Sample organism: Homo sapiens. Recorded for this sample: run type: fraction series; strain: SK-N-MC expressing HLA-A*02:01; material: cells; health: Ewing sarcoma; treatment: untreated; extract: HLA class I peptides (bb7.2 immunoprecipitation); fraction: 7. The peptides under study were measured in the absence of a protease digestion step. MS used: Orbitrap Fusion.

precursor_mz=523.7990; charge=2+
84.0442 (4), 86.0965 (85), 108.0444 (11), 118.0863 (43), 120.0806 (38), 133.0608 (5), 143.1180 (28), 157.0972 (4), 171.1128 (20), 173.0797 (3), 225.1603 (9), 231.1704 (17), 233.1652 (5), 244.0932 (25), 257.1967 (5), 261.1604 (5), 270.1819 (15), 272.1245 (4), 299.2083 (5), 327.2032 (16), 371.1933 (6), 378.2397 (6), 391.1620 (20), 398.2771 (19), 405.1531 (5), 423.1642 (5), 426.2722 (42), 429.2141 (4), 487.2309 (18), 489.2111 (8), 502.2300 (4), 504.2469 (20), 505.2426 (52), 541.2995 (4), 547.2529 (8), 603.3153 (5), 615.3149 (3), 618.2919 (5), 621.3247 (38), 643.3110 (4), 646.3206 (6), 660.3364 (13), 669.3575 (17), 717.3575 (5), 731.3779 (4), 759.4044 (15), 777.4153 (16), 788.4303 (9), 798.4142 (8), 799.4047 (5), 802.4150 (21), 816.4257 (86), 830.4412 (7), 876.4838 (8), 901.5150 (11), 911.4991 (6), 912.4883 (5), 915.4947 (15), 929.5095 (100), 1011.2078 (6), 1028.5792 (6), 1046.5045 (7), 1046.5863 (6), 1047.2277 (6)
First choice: GLVGVDQFLV (99%)
Molecular formula: C49H79N11O14 | Measured neutral mass: 1045.583 Da | Order not shown by the fragments: G1-L2
Annotation:
118.0863,y1
231.1704,y2
378.2397,y3
621.3247,y5
777.4153,y7
876.4838,y8
171.1128,b2
270.1819,b3
327.2032,b4
426.2722,b5
541.2995,b6
669.3575,b7
816.4257,b8
929.5095,b9
603.3153,y5-H2O
759.4044,y7-H2O
798.4142,b8-H2O
799.4047,b8-NH3
911.4991,b9-H2O
912.4883,b9-NH3
143.1180,a2
299.2083,a4
398.2771,a5
788.4303,a8
901.5150,a9
1046.5863,parent
157.0972,int VG
233.1652,int FL-CO
244.0932,int DQ
261.1604,int FL
272.1245,int GVD
371.1933,int VGVD
391.1620,int DQF
504.2469,int DQFL
84.0442,Q-NH3 immonium
86.0965,L/I immonium
120.0806,F immonium
Probable second peptide in the scan: AM(+15.99)ASLGALALL [z=2] - b6 547.2529, b7 618.2919, b8 731.3779, b9 802.4150, b10 915.4947